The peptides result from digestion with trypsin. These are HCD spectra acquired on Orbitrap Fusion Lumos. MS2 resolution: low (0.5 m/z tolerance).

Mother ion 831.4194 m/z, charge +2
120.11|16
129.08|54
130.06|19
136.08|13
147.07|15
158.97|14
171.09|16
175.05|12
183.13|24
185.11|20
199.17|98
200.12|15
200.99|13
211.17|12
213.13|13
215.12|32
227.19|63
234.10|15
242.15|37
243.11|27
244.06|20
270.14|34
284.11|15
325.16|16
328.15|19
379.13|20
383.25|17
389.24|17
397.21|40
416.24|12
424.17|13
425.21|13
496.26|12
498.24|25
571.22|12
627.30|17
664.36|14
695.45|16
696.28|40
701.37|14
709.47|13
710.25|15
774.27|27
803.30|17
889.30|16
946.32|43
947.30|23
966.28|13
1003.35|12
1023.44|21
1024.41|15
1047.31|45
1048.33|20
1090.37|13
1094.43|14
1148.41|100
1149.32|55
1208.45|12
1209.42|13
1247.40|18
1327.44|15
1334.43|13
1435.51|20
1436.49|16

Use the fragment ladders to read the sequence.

In neutral form, the 2+ precursor at m/z 831.4194 has a mass of 1660.824 Da.

The y ladder begins at 19.018 (water plus a proton) and is read from the C-terminus:
y1 147.07: +128.05 = K/Q
y2 234.10: +87.03 = S
y3 397.21: +163.11 = Y
y4 498.24: +101.03 = T
y5 627.30: +129.06 = E
y6 774.27: +146.97 = F
y7 889.30: +115.03 = D
y8 946.32: +57.02 = G
y9 1047.31: +100.99 = T
y10 1148.41: +101.10 = T
y11 1247.40: +98.99 = V
y12 1334.43: +87.03 = S
y13 1435.51: +101.08 = T
Whole peptide (MH+) minus the last y ion: 226.32 = perhaps E + P, or L/I + L/I (order unknown)

For the b series, read from the N-terminus and start from a proton (1.007):
b2 227.19: +226.18 = perhaps E + P, or L/I + L/I (order unknown)
b3 328.15: +100.96 = T

Result: [226.18 Da]TSVTTGDFETYS(K/Q), incomplete where a mass is shown.

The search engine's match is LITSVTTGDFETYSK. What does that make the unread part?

LI accounts for the 226.18 gap (calc. 226.168).
The whole peptide comes to 1660.820 Da, against 1660.824 measured.

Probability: 99%
Peaks accounted for: 147.07 -> y1, 234.10 -> y2, 397.21 -> y3, 498.24 -> y4, 627.30 -> y5, 774.27 -> y6, 889.30 -> y7, 946.32 -> y8, 1047.31 -> y9, 1148.41 -> y10, 1247.40 -> y11, 1334.43 -> y12, 1435.51 -> y13, 227.19 -> b2, 328.15 -> b3, 129.08 -> y1-18, 379.13 -> y3-18, 496.26 -> b5-18, 199.17 -> a2, 120.11 -> imm F, 136.08 -> imm Y, 947.30 -> y8+i, 1048.33 -> y9+i, 1149.32 -> y10+i, 1436.49 -> y13+i